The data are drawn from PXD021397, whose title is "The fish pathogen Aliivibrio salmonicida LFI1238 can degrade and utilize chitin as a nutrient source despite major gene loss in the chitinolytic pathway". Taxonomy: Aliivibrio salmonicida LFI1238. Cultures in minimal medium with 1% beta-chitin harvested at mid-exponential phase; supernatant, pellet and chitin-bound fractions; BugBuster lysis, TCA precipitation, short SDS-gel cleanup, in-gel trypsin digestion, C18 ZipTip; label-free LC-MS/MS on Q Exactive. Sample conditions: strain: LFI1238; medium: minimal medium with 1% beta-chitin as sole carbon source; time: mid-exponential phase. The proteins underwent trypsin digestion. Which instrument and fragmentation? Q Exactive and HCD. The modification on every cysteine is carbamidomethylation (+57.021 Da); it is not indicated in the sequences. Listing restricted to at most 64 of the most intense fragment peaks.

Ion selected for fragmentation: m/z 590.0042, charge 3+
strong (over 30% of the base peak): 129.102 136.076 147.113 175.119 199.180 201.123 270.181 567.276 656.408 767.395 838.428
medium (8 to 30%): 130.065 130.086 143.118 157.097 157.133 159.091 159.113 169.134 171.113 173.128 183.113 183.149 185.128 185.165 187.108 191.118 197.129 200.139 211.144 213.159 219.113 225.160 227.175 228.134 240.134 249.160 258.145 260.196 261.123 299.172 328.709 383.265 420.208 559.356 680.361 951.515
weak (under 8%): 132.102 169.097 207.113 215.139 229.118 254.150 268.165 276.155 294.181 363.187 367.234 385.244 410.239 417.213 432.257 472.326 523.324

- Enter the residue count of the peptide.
  Residues: 17.

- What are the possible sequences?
  1) GVLILSAYLASLFGSEK: 0.99

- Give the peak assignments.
  a2	129.102
y1-NH3	130.086
Imm-Y	136.076
y1	147.113
b2	157.097
internal LA-CO	157.133
internal LS-CO	173.128
internal LS-H2O	183.113
internal LA	185.128
internal VL-CO	185.165
internal LI-CO	199.180
internal LS	201.123
internal VL	213.159
internal LI	227.175
y2-H2O	258.145
b3	270.181
y2	276.155
y3	363.187
b4	383.265
internal ILSA	385.244
y4	420.208
y5	567.276
y6	680.361
y7	767.395
y8	838.428
y9	951.515

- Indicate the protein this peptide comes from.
  endopeptidase La (VSAL_II0840, B6ESA7), residues 615 to 631.

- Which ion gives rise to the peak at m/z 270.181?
  Peak m/z 270.181 -> b3: the first 3 residues (GVL), charge 1+.